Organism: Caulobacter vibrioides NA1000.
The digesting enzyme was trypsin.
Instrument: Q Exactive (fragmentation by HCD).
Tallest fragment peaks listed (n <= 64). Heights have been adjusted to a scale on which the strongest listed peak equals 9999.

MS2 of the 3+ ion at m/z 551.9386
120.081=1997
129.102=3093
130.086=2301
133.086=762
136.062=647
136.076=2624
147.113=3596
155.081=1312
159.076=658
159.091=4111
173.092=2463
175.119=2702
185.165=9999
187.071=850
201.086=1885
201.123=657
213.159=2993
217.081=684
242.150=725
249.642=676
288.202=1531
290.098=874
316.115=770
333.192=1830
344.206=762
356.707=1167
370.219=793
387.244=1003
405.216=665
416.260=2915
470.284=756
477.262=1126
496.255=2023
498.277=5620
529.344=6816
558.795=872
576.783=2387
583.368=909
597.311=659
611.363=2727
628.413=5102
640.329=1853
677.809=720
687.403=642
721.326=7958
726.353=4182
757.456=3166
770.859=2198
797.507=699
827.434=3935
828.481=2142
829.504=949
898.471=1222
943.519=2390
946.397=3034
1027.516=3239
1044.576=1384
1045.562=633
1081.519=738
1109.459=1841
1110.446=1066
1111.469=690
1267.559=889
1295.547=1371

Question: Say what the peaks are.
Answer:
147.113 → y1 +K
333.192 → y2 +W
496.255 → y3 +Y
1081.519 → y8
576.783 → y9++ +A
677.809 → y11++ +SD
721.326 → y12++ +S
770.859 → y13++ +V
213.159 → b2 +IV
129.102 → y1-H2O
130.086 → y1-NH3
185.165 → a2
290.098 → internal SSD
136.076 → Y immonium
159.091 → W immonium

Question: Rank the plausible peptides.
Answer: IVSSDAGWRADYWK
Confidence in the match: 99%
Likely interfering peptide: RVNQLTDAEVLQIR, 3+, precursor 552.31. Ions: y1 175.119, y2 288.202, b3 370.219, y3 416.260, b4 498.277, y4 529.344, b5 611.363, y5 628.413, y6 757.456, b7 827.434, b8 898.471, y8 943.519, b9 1027.516